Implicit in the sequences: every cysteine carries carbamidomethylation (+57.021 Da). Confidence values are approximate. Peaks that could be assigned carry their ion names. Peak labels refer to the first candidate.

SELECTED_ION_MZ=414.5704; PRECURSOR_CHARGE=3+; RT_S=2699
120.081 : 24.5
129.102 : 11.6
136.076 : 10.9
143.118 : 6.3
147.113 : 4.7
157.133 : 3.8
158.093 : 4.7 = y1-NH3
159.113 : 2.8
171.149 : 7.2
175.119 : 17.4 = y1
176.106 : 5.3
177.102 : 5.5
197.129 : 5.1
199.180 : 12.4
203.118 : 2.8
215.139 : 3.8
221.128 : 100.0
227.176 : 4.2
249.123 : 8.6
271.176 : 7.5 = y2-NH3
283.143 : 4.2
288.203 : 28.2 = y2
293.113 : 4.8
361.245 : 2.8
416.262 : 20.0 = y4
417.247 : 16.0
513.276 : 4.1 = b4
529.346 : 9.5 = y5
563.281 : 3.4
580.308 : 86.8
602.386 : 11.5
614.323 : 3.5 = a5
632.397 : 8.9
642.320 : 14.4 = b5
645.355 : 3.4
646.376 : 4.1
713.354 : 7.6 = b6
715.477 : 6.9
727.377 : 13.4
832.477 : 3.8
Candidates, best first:
#1 ERLNEALGALR (prob. 0.99)
Mods: none
Formula: C52H92N18O17
Calculated monoisotopic mass: 1240.6888 Da
Precursor error: +0.5 ppm
Backbone bonds with an ion: 6 of 10
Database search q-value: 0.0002
Protein match: Aspartate--tRNA ligase (aspS, H9UEJ4)
Organism: Fervidobacterium pennivorans
Observed mass: 1240.689 Da
Residues the ladder does not order: E1-N4, G8-A9

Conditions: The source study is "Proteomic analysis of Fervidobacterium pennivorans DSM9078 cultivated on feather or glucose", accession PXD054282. The sample derives from Fervidobacterium pennivorans DSM 9078. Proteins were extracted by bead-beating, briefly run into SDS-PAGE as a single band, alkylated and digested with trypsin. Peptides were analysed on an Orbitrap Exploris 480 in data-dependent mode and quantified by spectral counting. Sample details: strain: DSM 9078; genome: CP003260. The protease used was trypsin. Instrument: Orbitrap Exploris 480.